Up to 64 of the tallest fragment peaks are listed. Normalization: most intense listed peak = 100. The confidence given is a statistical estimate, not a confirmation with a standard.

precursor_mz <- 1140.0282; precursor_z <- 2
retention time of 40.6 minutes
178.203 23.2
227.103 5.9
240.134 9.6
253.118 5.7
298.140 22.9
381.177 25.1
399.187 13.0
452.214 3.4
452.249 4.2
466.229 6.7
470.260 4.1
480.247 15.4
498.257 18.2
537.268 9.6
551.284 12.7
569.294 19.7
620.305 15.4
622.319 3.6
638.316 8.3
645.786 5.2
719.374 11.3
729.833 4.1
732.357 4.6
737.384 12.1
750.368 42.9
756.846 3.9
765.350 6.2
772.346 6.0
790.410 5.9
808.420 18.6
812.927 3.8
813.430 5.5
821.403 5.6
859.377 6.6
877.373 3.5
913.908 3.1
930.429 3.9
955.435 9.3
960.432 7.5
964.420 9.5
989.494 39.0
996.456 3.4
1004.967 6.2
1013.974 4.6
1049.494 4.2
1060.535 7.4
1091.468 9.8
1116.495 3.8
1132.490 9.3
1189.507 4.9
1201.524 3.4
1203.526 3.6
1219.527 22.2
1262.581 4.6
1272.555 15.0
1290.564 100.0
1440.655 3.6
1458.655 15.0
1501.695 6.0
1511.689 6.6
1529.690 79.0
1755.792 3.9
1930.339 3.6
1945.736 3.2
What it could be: {"TGPASKDDSTMQAPAAPEATVAY": "firm, 99%"}
Mods: none
Elemental formula: C96H151N25O37S
Calculated monoisotopic mass: 2278.0423 Da
Precursor mass error: -0.2 ppm
Intensity explained: 70%
Backbone bonds with an ion: 12 of 22
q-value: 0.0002
Residues the ladder does not order: T1-D8, P14-A15, P17-E18, T20-V21
Assigned peaks:
227.10: internal PE
240.13: internal APA
253.12: y2
298.14: internal APE
399.19: internal PEAT
466.23: internal PAAPE
498.26: internal PEATV
537.27: internal PAAPEA
569.29: internal PEATVA
645.79: b13^2
729.83: b15^2
732.36: y7-H2O
750.37: y7
765.35: b16^2
772.35: b8
821.40: y8
859.38: b9
913.91: b19^2
955.44: b20-H2O^2
960.43: b10
989.49: y10
1004.97: b21-H2O^2
1013.97: b21^2
1049.49: b22^2
1060.54: y11
1091.47: b11
1201.52: b12-H2O
1219.53: b12
1272.56: b13-H2O
1290.56: b13
1440.66: b15-H2O
1458.66: b15
1501.70: a16
1511.69: b16-H2O
1529.69: b16
1755.79: b18

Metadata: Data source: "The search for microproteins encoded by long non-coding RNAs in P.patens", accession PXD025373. Species sampled: Physcomitrium patens. Peptidomic mass spectrometry of the moss Physcomitrella patens was used to validate translation of small open reading frames predicted in long non-coding RNAs. The sample: material: gametophore; extract: endogenous peptides. The peptides were measured without protease digestion. The instrument in this experiment was Q Exactive HF; ions were fragmented by HCD.